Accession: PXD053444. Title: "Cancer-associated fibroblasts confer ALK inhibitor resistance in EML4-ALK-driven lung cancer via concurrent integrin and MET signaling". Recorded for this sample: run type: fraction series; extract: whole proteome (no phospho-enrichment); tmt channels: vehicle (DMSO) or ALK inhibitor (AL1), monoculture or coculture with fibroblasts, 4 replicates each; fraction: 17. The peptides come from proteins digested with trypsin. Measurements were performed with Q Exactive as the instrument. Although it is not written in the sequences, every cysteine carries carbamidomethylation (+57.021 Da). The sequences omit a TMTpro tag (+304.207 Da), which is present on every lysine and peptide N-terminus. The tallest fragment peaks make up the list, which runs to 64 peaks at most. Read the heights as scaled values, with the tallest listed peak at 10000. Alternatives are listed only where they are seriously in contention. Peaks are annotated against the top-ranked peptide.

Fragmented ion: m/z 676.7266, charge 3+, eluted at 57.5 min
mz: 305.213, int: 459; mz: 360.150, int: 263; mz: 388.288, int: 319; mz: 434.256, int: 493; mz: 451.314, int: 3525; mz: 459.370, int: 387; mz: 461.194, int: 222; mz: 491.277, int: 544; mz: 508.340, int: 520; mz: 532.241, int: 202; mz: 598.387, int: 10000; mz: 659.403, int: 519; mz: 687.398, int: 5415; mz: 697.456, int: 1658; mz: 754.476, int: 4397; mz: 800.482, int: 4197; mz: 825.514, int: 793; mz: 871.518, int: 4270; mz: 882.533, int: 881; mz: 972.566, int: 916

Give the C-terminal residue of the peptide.
K, that is, lysine.

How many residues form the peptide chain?
15 residues long.

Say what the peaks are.
451.314 is y(1) +K; 598.387 is y(2) +F; 697.456 is y(3) +V; 754.476 is y(4) +G; 825.514 is y(5) +A; 882.533 is y(6) +G; 434.256 is b(1) +E; 491.277 is b(2) +G; 687.398 is b(4) +PV; 800.482 is b(5) +L; 871.518 is b(6) +A; 972.566 is b(7) +T; 659.403 is a(4); 305.213 is tag ion

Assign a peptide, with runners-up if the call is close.
EGPVLATSSGAGVFK 99%

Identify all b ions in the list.
b1, b2, b4, b5, b6 and b7.

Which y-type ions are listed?
y1, y2, y3, y4, y5 and y6.